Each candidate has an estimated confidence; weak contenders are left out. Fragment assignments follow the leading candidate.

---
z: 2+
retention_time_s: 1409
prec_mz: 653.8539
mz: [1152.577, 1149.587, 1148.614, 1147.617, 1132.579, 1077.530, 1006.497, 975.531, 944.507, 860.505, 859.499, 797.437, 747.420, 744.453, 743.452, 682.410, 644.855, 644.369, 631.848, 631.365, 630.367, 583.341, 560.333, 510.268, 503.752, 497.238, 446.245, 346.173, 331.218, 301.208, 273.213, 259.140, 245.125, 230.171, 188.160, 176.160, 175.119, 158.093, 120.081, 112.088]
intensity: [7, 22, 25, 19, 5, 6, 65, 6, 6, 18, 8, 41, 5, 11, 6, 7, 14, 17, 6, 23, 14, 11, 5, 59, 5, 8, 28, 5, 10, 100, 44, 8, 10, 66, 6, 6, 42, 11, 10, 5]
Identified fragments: y1 +R = 175.119, y4 +FTS = 510.268, y10 = 1006.497, y10(2+) = 503.752, b1 +[TMT6plex]-A = 301.208, b5 = 583.341, b6 +V = 682.410, b7 +D = 797.437, b8 +F = 944.507, b10 +TS = 1132.579, y1-17 = 158.093, y2-17 = 245.125, y3-17 = 346.173, a1 = 273.213, int(PGGAVD) = 497.238, immonium R-17 = 112.088, immonium F = 120.081, tag ion = 230.171
Best candidate: [TMT6plex]-APGGAVDFTSR
Certainty: high
Modified residues: a TMT 6/10/11-plex tag on the N-terminus | Molecular formula: C54[13C]4H92N15[15N]O18 | Calculated monoisotopic mass: 1305.6880 Da | Share of listed intensity explained: 65% | Bond coverage: 6 of 10 | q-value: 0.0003 | From protein: Tripartite tricarboxylate transporter substrate binding protein (DQK91_02585, A0A6P1ZQS4) | Precursor neutral mass: 1305.693 Da

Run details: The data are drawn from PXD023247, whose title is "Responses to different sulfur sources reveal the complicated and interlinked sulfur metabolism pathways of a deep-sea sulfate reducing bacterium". Sample: Oceanidesulfovibrio marinus. Sample details: run type: fraction series; strain: CS1; material: cells. The protease here was trypsin. Fragmentation by HCD; spectra measured on Q Exactive Plus.